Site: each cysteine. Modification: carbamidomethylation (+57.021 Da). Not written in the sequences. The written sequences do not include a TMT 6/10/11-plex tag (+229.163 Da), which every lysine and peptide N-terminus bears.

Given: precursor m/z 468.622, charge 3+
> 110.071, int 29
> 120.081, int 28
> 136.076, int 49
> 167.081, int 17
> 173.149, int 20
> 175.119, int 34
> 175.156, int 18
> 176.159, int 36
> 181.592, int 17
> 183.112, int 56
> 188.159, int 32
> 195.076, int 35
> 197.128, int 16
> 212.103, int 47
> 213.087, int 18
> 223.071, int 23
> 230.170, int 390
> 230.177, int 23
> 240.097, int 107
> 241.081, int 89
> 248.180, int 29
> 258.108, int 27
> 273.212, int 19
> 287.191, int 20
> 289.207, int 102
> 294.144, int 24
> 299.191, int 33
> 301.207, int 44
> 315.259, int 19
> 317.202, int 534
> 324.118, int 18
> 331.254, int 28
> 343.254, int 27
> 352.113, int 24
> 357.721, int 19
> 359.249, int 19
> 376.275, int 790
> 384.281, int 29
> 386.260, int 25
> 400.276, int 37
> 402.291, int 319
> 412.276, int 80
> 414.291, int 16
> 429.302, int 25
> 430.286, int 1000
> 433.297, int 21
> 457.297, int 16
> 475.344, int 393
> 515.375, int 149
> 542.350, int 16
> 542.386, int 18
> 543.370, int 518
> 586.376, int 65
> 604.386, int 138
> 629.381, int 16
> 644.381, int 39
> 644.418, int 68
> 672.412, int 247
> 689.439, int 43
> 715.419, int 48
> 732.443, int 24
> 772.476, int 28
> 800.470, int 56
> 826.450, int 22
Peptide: SLIEQEVK [0.50]; SLLEQEVK [0.50]
Mass alone cannot separate the I and L versions.
Precursor neutral mass: 1402.844 Da
Fragment matches (top candidate):
| m/z | ion |
|---|---|
| 230.170 | cleaved tag |
| 240.097 | int EQ-H2O |
| 258.108 | int EQ |
| 289.207 | a1 |
| 317.202 | b1 |
| 357.721 | y4-H2O^2 |
| 359.249 | y1-NH3 |
| 376.275 | y1 |
| 402.291 | a2 |
| 412.276 | b2-H2O |
| 430.286 | b2 |
| 475.344 | y2 |
| 515.375 | a3 |
| 543.370 | b3 |
| 586.376 | y3-H2O |
| 604.386 | y3 |
| 644.418 | a4 |
| 672.412 | b4 |
| 715.419 | y4-NH3 |
| 732.443 | y4 |
| 772.476 | a5 |
| 800.470 | b5 |

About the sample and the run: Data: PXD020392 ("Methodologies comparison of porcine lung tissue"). Sampled organism(s): Sus scrofa domesticus. Lung proteins extracted by boiling in SDS/NP-40 lysis buffer, BCA and in-gel quantitation, TMT 11-plex labelling, peptide fractionation, Orbitrap LC-MS with MS2, SPS-MS3 or RTS-MS3 acquisition. Sample conditions: material: lung tissue; tmt mix: control and hydrogen sulfide inhalation lung samples; fraction: fraction 4. The protease used was trypsin. For these measurements the instrument was Orbitrap Fusion Lumos and fragmentation was done by HCD.